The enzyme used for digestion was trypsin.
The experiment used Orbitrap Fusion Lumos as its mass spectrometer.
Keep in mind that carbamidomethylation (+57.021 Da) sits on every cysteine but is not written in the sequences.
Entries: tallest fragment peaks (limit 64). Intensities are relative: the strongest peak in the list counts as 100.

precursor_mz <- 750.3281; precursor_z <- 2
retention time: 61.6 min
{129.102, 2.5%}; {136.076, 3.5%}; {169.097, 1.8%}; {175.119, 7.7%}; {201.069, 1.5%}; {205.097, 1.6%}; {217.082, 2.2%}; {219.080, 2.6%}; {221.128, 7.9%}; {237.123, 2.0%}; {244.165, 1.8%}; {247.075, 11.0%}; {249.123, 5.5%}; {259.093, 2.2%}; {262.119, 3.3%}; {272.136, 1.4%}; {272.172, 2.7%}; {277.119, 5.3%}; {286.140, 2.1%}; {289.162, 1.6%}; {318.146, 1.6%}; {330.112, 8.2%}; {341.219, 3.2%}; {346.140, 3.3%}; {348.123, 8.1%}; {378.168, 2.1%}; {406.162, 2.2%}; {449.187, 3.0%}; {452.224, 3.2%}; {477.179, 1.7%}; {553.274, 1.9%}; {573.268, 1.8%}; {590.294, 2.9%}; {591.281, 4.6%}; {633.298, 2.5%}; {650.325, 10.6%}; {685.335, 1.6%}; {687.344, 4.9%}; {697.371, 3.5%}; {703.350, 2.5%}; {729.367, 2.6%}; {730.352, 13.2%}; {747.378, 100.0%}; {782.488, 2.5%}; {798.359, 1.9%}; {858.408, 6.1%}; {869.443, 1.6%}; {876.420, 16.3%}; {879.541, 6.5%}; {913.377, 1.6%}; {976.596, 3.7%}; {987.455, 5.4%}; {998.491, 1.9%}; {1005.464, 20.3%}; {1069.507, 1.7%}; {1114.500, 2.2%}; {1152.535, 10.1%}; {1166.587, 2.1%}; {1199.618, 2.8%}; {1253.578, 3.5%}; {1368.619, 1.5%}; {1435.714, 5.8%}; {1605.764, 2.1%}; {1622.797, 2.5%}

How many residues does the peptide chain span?
12 residues.

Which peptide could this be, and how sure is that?
MDTFEEPPTYNR (prob. 0.99)

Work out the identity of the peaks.
136.08 -> immonium Y, 175.12 -> y1, 217.08 -> internal DT, 219.08 -> a2, 221.13 -> internal TF-CO, 247.08 -> b2, 249.12 -> internal TF, 259.09 -> internal EE, 272.14 -> y2-NH3, 277.12 -> internal FE, 289.16 -> y2, 330.11 -> b3-H2O, 348.12 -> b3, 378.17 -> internal TFE, 406.16 -> internal FEE, 452.22 -> y3, 477.18 -> b4-H2O, 553.27 -> y4, 573.27 -> internal PPTYN, 633.30 -> y5-NH3, 650.33 -> y5, 729.37 -> y6-H2O, 730.35 -> y6-NH3, 747.38 -> y6, 858.41 -> y7-H2O, 876.42 -> y7, 987.46 -> y8-H2O, 1005.46 -> y8, 1152.54 -> y9, 1253.58 -> y10, 1368.62 -> y11

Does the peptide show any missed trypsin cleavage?
Count: 0.

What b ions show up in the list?
b2 and b3.